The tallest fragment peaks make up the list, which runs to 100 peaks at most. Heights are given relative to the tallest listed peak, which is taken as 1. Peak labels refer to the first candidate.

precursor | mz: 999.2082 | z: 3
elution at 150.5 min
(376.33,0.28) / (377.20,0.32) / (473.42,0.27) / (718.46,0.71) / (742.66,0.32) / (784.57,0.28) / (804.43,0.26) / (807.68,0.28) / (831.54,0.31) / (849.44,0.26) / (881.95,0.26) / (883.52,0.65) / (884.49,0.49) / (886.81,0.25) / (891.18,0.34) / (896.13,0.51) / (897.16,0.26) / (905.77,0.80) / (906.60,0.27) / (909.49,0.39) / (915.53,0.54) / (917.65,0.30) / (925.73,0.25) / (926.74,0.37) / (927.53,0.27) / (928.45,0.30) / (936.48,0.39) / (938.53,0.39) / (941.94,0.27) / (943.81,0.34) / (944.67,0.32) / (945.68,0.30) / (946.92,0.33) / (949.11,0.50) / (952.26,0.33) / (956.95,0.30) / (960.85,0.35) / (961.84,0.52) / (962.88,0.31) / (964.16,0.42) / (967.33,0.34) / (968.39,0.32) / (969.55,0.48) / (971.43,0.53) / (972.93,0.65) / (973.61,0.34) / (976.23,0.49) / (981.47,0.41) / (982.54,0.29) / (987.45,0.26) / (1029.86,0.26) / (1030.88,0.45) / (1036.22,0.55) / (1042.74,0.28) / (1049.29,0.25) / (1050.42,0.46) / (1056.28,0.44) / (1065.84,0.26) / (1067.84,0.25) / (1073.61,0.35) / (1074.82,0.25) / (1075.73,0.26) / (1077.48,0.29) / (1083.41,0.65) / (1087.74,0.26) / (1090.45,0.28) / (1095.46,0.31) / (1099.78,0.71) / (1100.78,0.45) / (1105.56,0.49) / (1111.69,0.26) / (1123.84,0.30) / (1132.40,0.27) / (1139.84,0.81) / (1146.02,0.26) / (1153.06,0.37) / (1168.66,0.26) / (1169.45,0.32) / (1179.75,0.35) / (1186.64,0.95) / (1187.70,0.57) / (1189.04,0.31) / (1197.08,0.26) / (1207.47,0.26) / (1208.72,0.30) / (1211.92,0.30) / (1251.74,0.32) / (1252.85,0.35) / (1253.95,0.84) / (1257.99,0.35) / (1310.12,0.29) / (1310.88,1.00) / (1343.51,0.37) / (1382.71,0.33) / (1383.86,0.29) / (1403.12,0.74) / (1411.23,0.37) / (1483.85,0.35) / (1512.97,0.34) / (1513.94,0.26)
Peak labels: 377.20 y3+, 718.46 y6+, 831.54 y7+, 1073.61 y9+, 1257.99 y11+, 1512.97 y14+, 807.68 y15++, 905.77 y17++, 949.11 y18++, 784.57 b5+, 883.52 b6+, 1099.78 b8+, 1186.64 b9+, 1382.71 b11+, 1483.85 b12+, 926.74 b16++, 1083.41 b19++, 1139.84 b20++, 1197.08 b21++, 1253.95 b22++, 1310.12 b23++, 1411.23 b25++, 1168.66 b9-H2O+, 1100.78 b8+ M+1, 1187.70 b9+ M+1, 1383.86 b11+ M+1, 1513.94 y14+ M+1
Possible peptides:
  (+229.16)-QQNLAVSESPVTPSALAELLDLLDSR | 90%
PTMs: a TMT 6/10/11-plex tag on the N-terminus
Elemental formula: C127[13C]4H220N33[15N]O45
Theoretical neutral mass: 2994.6076 Da
Share of listed intensity explained: 33%
Bonds covered: 15 of 25
Observed mass: 2994.603 Da
Stretches of unproven order: Q1-A5, S7-E8, P10-V11, P13-A15, E18-L19, D24-S25

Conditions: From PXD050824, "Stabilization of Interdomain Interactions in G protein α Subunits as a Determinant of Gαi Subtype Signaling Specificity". Sample source (organism): Homo sapiens. Protein cleavage by trypsin. Instrument: Orbitrap Fusion; fragmentation: CID. Fragments were measured at unit resolution, so match them within 0.5 m/z.